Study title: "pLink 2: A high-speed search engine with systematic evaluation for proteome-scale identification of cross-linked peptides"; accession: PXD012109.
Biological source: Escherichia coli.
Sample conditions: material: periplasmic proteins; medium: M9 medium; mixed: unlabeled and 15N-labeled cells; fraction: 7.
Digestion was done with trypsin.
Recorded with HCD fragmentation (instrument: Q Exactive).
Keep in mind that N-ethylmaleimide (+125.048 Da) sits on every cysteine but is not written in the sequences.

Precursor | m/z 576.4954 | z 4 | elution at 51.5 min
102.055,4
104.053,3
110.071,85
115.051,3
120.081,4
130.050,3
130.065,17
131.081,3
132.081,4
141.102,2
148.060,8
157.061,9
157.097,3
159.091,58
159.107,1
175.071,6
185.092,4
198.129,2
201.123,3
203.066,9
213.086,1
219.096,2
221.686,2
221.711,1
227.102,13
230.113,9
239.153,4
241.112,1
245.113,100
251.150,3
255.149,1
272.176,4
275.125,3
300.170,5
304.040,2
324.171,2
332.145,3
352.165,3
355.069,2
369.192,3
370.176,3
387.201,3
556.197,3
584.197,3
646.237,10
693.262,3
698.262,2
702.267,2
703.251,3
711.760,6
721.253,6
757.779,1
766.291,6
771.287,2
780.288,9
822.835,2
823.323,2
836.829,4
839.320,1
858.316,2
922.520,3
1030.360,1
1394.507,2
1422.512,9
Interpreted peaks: 148.060 -> y1 +E, 245.113 -> y2 +P, 332.145 -> y3 +S, 203.066 -> b2 +SD, 584.197 -> b5 +EDH, 721.253 -> b6 +H, 858.316 -> b7 +H, 1030.360 -> b9 +GD, 646.237 -> b11++ +FN, 1422.512 -> b12 +M, 711.760 -> b12++, 780.288 -> b13++ +H, 836.829 -> b14++ +L, 130.050 -> y1-H2O, 227.102 -> y2-H2O, 771.287 -> b13-H2O++, 175.071 -> a2, 556.197 -> a5, 693.262 -> a6, 157.097 -> internal SP-CO, 185.092 -> internal SP, 201.123 -> internal LS, 251.150 -> internal HL, 272.176 -> internal LW-CO, 275.125 -> internal HH, 300.170 -> internal LW, 369.192 -> internal WLS-H2O, 387.201 -> internal WLS, 102.055 -> imm E, 104.053 -> imm M, 110.071 -> imm H, 120.081 -> imm F, 159.091 -> imm W
Putative peptide: SDEDHHHGDFNMHLWLSPE, confident, 99%
Calculated monoisotopic mass: 2301.9498 Da
Precursor error: +1.2 ppm
Explained intensity: 79%
Bonds covered: 12 of 18
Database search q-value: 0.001
Organism: Escherichia coli
Specificity: one end was not made by the enzyme